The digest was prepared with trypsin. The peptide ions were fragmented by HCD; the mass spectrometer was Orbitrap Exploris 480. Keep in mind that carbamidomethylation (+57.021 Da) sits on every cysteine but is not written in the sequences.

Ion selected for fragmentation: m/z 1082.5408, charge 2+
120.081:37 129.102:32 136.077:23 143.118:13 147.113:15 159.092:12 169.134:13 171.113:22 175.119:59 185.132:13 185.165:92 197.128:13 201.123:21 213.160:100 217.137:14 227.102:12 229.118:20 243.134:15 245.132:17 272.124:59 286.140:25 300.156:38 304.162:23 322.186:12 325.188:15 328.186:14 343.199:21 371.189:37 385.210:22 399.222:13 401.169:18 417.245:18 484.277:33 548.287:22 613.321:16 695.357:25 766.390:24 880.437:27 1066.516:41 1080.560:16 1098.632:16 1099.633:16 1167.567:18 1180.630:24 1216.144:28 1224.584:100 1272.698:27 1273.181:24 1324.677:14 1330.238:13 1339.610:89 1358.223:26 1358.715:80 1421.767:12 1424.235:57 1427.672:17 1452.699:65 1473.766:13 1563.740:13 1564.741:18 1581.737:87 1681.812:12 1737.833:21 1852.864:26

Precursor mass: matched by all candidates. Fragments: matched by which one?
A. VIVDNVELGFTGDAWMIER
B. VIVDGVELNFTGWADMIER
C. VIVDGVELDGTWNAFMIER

The answer is C, VIVDGVELDGTWNAFMIER. Totals of matched b and y ions: 7 for A, 11 for B and 17 for C.

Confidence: 99%
Fragment matches: {"120.08": "Imm-F", "159.09": "Imm-W", "175.12": "y1+", "185.17": "a2+", "201.12": "int(VE-CO)", "213.16": "b2+", "217.14": "int(MI-CO)", "229.12": "int(VE)", "243.13": "int(EL)", "245.13": "int(MI)", "272.12": "int(VDG)", "286.14": "int(GVE)", "304.16": "y2+", "328.19": "int(IVD)", "385.21": "int(IVDG)", "399.22": "int(GVEL)", "401.17": "int(DGVE)", "417.25": "y3+", "484.28": "b5+", "548.29": "y4+", "695.36": "y5+", "766.39": "y6+", "880.44": "y7+", "1066.52": "y8+", "1080.56": "b11-H2O+", "1167.57": "y9+", "1224.58": "y10+", "1339.61": "y11+", "1452.70": "y12+", "1563.74": "y13-H2O+", "1564.74": "y13-H2O+ M+1", "1581.74": "y13+", "1737.83": "y15+", "1852.86": "y16+"}